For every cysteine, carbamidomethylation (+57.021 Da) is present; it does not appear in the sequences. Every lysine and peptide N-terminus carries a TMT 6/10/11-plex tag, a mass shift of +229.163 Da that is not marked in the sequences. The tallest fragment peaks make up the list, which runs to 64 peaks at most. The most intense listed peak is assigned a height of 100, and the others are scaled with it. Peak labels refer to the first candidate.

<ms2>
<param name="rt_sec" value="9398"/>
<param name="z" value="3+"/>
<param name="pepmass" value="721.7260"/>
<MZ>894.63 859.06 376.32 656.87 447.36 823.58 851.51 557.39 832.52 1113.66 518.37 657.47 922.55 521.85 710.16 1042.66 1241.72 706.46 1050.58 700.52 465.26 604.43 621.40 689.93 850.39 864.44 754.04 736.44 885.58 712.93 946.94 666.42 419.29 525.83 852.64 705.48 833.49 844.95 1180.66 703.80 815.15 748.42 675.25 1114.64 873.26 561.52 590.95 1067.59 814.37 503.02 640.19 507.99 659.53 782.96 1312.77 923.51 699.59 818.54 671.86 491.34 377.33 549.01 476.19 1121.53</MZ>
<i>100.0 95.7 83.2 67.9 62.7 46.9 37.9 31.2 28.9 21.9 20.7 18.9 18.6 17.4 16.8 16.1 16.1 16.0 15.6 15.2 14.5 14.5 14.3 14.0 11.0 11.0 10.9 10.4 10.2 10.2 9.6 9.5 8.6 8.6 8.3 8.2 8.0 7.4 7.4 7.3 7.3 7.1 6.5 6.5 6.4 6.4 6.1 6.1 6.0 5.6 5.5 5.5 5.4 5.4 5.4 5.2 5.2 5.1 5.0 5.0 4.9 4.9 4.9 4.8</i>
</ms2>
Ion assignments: 376.32 y1 | 447.36 y2 | 518.37 y3 | 736.44 y4 | 851.51 y5 | 922.55 y6 | 1050.58 y7 | 525.83 y7++ | 1121.53 y8 | 561.52 y8++ | 666.42 y10++ | 491.34 b2 | 604.43 b3 | 832.52 b5 | 465.26 b6++ | 1042.66 b7 | 521.85 b7++ | 1113.66 b8 | 557.39 b8++ | 1241.72 b9 | 621.40 b9++ | 1312.77 b10 | 656.87 b10++ | 823.58 b12++ | 859.06 b13++ | 894.63 b14++ | 700.52 b4-H2O | 705.48 b11-H2O++ | 885.58 b14-H2O++ | 377.33 y1 iso1 | 852.64 y5 iso1 | 923.51 y6 iso1 | 1114.64 b8 iso1
Suggested sequence: NFINNPLAQADW[Dioxidation]AAK (fairly confident)
Chemical formula: C92[13C]8H153N23[15N]2O28 | Calculated monoisotopic mass: 2162.1526 Da | Error: +1.7 ppm | Explained intensity: 77%

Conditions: The specimen is from Homo sapiens. Protein digestion was performed with trypsin. Acquired on Orbitrap Fusion Lumos with CID. Fragment tolerance: 0.5 m/z.